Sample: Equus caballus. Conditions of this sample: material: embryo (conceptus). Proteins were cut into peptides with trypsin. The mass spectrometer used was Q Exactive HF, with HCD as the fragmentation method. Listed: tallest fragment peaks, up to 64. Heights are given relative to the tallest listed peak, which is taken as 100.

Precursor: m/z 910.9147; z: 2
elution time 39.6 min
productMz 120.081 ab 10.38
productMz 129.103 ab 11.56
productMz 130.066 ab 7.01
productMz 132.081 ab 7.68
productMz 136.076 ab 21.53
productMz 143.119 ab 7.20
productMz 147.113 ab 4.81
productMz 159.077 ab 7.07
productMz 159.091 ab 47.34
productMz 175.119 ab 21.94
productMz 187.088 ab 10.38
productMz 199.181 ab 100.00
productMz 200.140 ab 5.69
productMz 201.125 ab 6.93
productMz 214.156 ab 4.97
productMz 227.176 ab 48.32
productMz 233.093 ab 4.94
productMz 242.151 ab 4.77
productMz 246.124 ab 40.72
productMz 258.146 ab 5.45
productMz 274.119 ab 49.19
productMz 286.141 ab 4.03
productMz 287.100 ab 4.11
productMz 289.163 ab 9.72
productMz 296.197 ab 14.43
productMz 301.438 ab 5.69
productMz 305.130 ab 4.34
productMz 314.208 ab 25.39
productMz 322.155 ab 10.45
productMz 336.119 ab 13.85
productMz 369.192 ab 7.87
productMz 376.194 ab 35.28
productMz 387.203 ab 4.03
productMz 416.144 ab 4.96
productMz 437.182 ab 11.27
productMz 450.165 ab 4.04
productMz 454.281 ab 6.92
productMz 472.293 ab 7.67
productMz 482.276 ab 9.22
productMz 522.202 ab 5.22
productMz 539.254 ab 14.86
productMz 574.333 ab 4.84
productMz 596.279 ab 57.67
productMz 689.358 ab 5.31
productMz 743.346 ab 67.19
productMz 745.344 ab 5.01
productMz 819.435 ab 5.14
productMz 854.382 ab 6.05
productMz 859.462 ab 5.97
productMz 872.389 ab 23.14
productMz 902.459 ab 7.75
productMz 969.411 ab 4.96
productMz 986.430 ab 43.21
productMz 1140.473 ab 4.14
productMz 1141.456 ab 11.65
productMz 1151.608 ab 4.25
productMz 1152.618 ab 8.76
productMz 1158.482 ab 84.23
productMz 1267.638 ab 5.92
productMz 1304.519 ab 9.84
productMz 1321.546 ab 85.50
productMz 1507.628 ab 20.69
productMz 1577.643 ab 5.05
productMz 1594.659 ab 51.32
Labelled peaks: y1 +R 175.119, y2 +N 289.163, y3 +S 376.194, y4 +Y 539.254, y5 +G 596.279, y6 +F 743.346, y7 +E 872.389, y8 +N 986.430, y9 +D(+57.02) 1158.482, y10 +Y 1321.546, y11 +W 1507.628, y12 +S 1594.659, y13(2+) +I 854.382, b2 +LI 227.176, b3 +S 314.208, y8-17 969.411, y9-18 1140.473, y9-17 1141.456, y10-17 1304.519, y12-17 1577.643, b3-18 296.197, b4-18 482.276, a2 199.181, int. IS 201.125, int. SW-28 246.124, int. SW 274.119, int. D(+57.02)N 287.100, int. YD(+57.02) 336.119, int. ISW-18 369.192, int. ISW 387.203, int. D(+57.02)NE 416.144, int. SWY 437.182, int. YD(+57.02)N 450.165, int. WYD(+57.02) 522.202, imm F 120.081, imm Y 136.076, imm W 159.091
Call: LISWYD(+57.02)NEFGYSNR
Certainty: very likely
Other contenders: -
Modifications: carbamidomethylation on D6
Elemental formula: C83H113N21O26
Calculated monoisotopic mass: 1819.8166 Da
Order not shown by the fragments: none